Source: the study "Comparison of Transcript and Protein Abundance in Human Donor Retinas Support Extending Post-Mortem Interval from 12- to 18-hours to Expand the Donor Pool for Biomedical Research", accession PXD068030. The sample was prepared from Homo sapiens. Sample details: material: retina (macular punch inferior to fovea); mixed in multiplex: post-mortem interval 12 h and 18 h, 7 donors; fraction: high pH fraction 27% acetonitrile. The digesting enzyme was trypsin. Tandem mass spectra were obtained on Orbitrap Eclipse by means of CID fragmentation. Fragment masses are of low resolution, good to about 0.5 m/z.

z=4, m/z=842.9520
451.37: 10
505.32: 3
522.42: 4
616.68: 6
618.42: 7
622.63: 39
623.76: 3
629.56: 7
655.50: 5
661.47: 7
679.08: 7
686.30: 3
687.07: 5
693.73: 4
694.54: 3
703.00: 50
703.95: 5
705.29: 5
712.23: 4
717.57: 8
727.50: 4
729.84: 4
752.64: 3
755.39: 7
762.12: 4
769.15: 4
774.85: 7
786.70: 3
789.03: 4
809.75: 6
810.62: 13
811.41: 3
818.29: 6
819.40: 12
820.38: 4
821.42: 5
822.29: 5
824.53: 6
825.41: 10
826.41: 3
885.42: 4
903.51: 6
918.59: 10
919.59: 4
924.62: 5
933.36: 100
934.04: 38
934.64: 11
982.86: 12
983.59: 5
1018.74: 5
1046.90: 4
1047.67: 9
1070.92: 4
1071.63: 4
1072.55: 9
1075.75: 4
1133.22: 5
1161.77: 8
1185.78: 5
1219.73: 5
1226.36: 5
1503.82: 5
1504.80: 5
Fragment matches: 451.37 y1+, 661.47 y3+, 933.36 y13++, 622.63 y13+++, 982.86 y14++, 1018.74 y15++, 1075.75 y16++, 1133.22 y17++, 1161.77 y18++, 1226.36 y19++, 505.32 b2+, 618.42 b3+, 918.59 b6+, 1047.67 b7+, 1219.73 b9+, 703.00 b11++, 1503.82 b12+, 810.62 y11-H2O++, 819.40 b5+ or y11++, 919.59 b6+ M+1, 1504.80 b12+ M+1
Rank 1: (tmtpro)-SLLSNVEGDNAVPMQHN(deam)NRPTQPLK(tmtpro)
Confidence: 55%
Lower-ranked matches: (tmtpro)-SLLSNVEGDNAVPMQHNN(deam)RPTQPLK(tmtpro) (30%)
These differ only in where the modification sits.
Taxon: Homo sapiens